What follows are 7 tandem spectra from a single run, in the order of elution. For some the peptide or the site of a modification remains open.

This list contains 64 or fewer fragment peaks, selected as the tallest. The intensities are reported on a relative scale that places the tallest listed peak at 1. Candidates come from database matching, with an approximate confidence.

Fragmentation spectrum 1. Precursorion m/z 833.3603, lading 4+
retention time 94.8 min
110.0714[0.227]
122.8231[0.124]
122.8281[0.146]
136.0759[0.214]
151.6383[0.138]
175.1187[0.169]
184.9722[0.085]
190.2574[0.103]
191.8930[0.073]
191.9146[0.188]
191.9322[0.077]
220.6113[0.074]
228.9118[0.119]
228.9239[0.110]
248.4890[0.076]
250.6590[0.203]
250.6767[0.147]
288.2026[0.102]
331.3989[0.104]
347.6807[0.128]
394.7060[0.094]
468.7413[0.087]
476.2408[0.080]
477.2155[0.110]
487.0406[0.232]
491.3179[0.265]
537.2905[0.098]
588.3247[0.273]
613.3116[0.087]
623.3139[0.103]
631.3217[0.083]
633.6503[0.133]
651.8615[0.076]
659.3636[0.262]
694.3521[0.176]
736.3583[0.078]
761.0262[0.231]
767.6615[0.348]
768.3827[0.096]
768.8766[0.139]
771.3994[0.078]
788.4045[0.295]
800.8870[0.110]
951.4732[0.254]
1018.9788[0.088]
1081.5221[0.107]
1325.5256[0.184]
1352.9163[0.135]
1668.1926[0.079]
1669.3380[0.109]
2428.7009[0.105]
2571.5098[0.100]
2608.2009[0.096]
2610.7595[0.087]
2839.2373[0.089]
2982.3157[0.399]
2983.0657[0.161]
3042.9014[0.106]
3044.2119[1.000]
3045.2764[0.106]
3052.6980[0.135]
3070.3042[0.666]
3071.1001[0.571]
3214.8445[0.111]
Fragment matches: imm(H) (110.0714), imm(Y) (136.0759), y(1) (175.1187), y(2) (288.2026), y(6)²⁺ (394.7060), y(7)²⁺ (476.2408), y(4) (588.3247), b(3) (623.3139), y(5) (659.3636), b(4) (694.3521), b(11)-H3PO4²⁺ (736.3583), y(6) (788.4045), b(12)-H3PO4²⁺ (800.8870), y(7) (951.4732)
Rank 1: (+304.21)-M(+15.99)GNAIESEHLS(+79.97)ELT(+79.97)EEEYEAHYIR
Estimated confidence: 0.50
Not ruled out: (+304.21)-M(+15.99)GNAIES(+79.97)EHLSELT(+79.97)EEEYEAHYIR (0.35); something else (0.15)

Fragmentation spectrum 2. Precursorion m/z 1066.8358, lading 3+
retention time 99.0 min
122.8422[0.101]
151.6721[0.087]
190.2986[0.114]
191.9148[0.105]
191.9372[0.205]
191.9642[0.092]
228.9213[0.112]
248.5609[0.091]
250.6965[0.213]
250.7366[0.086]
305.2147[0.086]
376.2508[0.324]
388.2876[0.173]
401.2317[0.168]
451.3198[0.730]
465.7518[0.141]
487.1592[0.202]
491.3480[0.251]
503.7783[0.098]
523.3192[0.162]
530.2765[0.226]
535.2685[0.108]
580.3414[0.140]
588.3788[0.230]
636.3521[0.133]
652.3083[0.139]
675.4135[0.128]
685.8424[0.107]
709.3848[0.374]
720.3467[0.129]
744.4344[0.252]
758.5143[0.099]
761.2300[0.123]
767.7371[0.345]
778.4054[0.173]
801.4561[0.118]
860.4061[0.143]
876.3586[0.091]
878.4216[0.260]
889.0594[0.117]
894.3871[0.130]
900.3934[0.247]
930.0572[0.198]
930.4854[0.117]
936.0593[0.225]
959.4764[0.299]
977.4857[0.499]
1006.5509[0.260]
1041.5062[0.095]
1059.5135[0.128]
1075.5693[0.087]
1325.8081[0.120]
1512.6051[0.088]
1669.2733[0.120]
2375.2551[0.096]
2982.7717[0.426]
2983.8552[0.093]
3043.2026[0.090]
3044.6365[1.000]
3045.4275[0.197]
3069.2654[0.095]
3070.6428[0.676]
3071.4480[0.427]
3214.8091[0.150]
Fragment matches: cleaved tag (305.2147), y(1) (451.3198), y(6)²⁺ (503.7783), b(2) (535.2685), y(9)-H3PO4²⁺ (636.3521), b(4) (720.3467), b(6)-H2O (860.4061), b(6) (878.4216), b(7)-H2O (959.4764), b(7) (977.4857), y(6) (1006.5509), y(7)-H3PO4 (1075.5693)
Rank 1: (+304.21)-DDGQASVPTEISGTS(+79.97)PVS(+79.97)PNTQDK(+304.21)
Estimated confidence: 0.55
Not ruled out: (+304.21)-DDGQASVPT(+79.97)EISGTSPVS(+79.97)PNTQDK(+304.21) (0.15); (+304.21)-DDGQASVPTEIS(+79.97)GTSPVS(+79.97)PNTQDK(+304.21) (0.15); (+304.21)-DDGQASVPTEISGT(+79.97)SPVS(+79.97)PNTQDK(+304.21) (0.05)

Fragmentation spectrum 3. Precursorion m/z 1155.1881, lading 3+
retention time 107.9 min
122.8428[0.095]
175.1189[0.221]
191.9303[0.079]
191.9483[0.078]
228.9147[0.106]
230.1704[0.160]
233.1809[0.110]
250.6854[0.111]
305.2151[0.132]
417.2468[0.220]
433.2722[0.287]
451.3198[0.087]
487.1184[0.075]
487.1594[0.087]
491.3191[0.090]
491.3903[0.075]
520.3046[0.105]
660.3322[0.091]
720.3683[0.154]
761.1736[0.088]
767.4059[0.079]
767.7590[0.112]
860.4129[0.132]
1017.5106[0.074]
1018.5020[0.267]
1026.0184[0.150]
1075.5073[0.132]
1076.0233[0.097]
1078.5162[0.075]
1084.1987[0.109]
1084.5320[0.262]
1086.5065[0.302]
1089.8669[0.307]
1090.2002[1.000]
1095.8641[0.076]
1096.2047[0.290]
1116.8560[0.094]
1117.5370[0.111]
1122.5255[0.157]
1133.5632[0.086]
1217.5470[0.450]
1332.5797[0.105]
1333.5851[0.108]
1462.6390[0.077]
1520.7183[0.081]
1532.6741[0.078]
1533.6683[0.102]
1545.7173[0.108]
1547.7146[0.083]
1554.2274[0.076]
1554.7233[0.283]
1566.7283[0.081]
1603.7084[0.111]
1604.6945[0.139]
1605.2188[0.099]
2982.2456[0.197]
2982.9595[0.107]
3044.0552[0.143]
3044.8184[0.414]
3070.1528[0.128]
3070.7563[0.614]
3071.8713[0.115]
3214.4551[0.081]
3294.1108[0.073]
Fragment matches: y(1) (175.1189), cleaved tag (305.2151), y(3) (417.2468), b(1) (433.2722), b(2) (520.3046), y(5) (660.3322), b(4)-H3PO4 (720.3683), y(7) (860.4129), b(13)-H3PO4²⁺ (1017.5106), y(15)²⁺ (1018.5020), y(16)²⁺ (1076.0233), y(9) (1086.5065), p-H3PO4³⁺ (1122.5255), y(10) (1217.5470), y(11) (1332.5797), y(11) iso1 (1333.5851), y(13) (1532.6741), y(13) iso1 (1533.6683), y(14) (1603.7084)
Rank 1: (+304.21)-QSMS(+79.97)S(+79.97)QSLDK(+304.21)AAEDMPEAEQDLER
Estimated confidence: 0.45
Not ruled out: (+304.21)-QSMS(+79.97)SQS(+79.97)LDK(+304.21)AAEDMPEAEQDLER (0.40); (+304.21)-QSMSS(+79.97)QS(+79.97)LDK(+304.21)AAEDMPEAEQDLER (0.10)

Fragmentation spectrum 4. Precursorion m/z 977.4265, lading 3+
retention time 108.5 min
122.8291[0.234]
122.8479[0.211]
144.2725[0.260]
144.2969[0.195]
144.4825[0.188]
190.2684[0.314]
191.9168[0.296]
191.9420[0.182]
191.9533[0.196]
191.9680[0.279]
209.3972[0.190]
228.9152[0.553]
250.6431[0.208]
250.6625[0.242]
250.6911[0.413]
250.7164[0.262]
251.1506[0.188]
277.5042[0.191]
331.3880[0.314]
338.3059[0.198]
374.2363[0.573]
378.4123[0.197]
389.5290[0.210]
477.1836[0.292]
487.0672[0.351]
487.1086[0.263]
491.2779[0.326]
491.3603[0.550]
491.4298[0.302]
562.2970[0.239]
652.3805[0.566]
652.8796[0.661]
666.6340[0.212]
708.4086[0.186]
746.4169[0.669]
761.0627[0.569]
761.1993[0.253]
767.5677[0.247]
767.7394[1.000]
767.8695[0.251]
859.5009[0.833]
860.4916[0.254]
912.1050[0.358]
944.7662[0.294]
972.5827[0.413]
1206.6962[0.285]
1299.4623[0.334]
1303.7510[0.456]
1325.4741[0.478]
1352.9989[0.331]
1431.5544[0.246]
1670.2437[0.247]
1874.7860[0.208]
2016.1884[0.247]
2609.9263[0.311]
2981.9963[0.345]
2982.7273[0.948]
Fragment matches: y(5) (562.2970), y(12)²⁺ (652.3805), y(12)²⁺ iso1 (652.8796), y(7) (746.4169), y(8) (859.5009), p-H3PO4³⁺ (944.7662), y(9) (972.5827), y(11) (1206.6962), y(12) (1303.7510)
Rank 1: (+304.21)-S(+79.97)PAGS(+79.97)EDC(+57.02)DDEPPHLIALSSVNR
Estimated confidence: 0.90

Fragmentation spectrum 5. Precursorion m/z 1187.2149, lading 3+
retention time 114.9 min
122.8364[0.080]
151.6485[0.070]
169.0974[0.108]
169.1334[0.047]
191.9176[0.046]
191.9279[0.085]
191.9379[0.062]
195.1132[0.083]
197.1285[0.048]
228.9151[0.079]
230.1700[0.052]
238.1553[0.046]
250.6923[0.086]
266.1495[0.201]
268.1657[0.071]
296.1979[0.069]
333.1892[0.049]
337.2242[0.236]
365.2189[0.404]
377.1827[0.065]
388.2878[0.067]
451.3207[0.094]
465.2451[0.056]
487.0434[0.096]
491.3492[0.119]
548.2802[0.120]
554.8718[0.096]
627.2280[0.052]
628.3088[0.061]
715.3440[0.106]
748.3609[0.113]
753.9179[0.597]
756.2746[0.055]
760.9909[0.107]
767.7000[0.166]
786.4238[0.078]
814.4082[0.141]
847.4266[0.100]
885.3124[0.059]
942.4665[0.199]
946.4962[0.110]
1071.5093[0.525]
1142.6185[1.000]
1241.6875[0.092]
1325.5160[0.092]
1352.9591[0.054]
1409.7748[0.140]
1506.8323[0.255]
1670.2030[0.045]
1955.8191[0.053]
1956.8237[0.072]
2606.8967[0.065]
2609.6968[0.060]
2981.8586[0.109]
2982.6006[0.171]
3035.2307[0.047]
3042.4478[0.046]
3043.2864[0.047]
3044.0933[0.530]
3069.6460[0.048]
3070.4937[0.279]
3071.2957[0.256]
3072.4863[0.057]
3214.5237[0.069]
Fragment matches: PA internal (169.0974), VP-CO internal (169.1334), PP internal (195.1132), VP internal (197.1285), PPA internal (266.1495), PAV internal (268.1657), VPV internal (296.1979), y(3) (333.1892), PPAV internal (365.2189), b(1) (465.2451), y(5) (548.2802), b(2) (628.3088), b(3) (715.3440), y(7) (748.3609), y(15)²⁺ (753.9179), b(4) (814.4082), y(8) (847.4266), b(5) (942.4665), y(9) (946.4962), b(6) (1071.5093), y(11) (1142.6185), y(12) (1241.6875), y(14) (1409.7748), y(15) (1506.8323), b(14)-H3PO4 (1955.8191), b(14)-H3PO4 iso1 (1956.8237)
Rank 1: (+304.21)-C(+57.02)YSVQEPS(+79.97)EDSEEEPPAVPVVVAESQSAR
Estimated confidence: 0.55
Not ruled out: (+304.21)-C(+57.02)YSVQEPSEDS(+79.97)EEEPPAVPVVVAESQSAR (0.40)

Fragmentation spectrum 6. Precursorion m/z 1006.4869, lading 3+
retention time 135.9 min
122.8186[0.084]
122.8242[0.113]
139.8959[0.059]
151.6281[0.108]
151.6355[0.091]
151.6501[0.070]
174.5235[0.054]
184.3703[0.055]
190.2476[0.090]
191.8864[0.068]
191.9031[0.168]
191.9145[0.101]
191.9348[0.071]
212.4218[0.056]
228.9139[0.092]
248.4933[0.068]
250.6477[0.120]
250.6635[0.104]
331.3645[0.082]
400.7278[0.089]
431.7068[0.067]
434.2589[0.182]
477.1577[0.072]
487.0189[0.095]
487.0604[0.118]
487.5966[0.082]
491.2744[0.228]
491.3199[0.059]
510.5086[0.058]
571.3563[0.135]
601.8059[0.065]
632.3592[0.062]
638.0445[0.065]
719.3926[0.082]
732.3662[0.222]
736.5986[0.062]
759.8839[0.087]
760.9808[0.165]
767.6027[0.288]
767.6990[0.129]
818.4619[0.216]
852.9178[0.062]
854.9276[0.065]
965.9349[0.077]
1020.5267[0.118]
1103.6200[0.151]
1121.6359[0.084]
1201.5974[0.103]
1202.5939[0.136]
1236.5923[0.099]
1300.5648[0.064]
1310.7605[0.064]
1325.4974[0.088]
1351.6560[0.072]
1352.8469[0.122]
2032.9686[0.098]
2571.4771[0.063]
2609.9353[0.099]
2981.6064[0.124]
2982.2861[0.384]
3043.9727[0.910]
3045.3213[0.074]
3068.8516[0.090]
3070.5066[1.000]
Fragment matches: b(1) (434.2589), y(5) (571.3563), b(3) (632.3592), b(4) (719.3926), b(5) (818.4619), b(7) (1020.5267), y(11)-H3PO4 (1201.5974), y(11)-H3PO4 iso1 (1202.5939), b(9) (1236.5923)
Rank 1: (+304.21)-EPTSVSDSENIAAIPS(+79.97)PVTS(+79.97)PVLSR
Estimated confidence: 0.55
Not ruled out: (+304.21)-EPTSVSDSENIAAIPSPVT(+79.97)S(+79.97)PVLSR (0.15); (+304.21)-EPTSVSDSENIAAIPS(+79.97)PVT(+79.97)SPVLSR (0.05); something else (0.25)

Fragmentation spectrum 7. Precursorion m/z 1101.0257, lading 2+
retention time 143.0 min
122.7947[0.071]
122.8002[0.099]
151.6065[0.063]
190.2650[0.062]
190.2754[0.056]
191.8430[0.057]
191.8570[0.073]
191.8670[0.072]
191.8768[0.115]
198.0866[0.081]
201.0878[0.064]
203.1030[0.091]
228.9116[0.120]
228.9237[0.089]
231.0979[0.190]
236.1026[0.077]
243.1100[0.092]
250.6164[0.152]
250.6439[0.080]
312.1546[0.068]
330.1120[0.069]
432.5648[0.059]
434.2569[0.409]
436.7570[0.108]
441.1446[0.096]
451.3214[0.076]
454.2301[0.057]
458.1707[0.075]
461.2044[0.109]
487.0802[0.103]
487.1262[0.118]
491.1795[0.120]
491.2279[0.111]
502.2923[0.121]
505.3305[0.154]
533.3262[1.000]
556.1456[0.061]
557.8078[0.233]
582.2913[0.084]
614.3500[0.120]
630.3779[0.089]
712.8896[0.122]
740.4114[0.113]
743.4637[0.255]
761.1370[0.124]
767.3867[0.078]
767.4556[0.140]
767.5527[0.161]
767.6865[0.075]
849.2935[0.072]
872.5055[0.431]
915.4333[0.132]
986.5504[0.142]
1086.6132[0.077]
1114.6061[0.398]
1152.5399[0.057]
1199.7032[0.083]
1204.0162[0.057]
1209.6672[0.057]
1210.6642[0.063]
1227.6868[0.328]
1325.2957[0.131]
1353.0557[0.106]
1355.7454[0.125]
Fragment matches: y(2)-H2O (201.0878), TE-CO internal (203.1030), TE internal (231.0979), NQ internal (243.1100), b(1) (434.2569), PLEN internal (454.2301), MEVT internal (461.2044), a(2) (505.3305), b(2) (533.3262), QS(+79.97)ME internal (556.1456), PLENQ internal (582.2913), b(3) (630.3779), b(4) (743.4637), b(5) (872.5055), b(6) (986.5504), a(7) (1086.6132), b(7) (1114.6061), a(8) (1199.7032), b(8)-H2O (1209.6672), b(8)-NH3 (1210.6642), b(8) (1227.6868), b(9) (1355.7454)
Rank 1: (+304.21)-EVPLENQLQS(+79.97)MEVTEA
Estimated confidence: 0.95

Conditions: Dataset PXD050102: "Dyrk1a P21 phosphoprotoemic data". In terms of species, the sample is from Mus musculus. The study characterises knock-in mice carrying a human autism-linked Dyrk1a frameshift mutation (I48K) and tests whether early chronic lithium treatment rescues their phenotypes. Whole-brain phospho-proteomes were compared between wild-type and mutant mice, vehicle- or lithium-treated, at postnatal day 21. Only two fraction runs are deposited, so each run likely holds several conditions. Sample details: material: whole brain; time: postnatal day 21; extract: phosphopeptide immunoaffinity enrichment. The peptides result from digestion with trypsin. MS/MS on Orbitrap Fusion, fragmentation by HCD.